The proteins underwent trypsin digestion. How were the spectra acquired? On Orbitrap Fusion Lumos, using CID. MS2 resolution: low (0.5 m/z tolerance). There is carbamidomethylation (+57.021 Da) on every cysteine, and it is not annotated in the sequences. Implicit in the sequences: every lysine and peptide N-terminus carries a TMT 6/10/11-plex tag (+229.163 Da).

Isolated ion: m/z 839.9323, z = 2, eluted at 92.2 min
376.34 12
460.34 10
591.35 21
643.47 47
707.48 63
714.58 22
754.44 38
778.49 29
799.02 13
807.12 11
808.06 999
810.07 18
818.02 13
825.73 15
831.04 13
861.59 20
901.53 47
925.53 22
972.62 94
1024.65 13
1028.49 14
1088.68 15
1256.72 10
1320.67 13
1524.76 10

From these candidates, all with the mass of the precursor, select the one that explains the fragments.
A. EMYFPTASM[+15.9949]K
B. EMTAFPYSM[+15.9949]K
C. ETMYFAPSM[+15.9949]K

ETMYFAPSM[+15.9949]K, choice C.

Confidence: confident
Peak annotations:
972.62,b6
707.48,y4
901.53,b5
754.44,b4
778.49,y5
925.53,y6
591.35,b3
376.34,y1
460.34,b2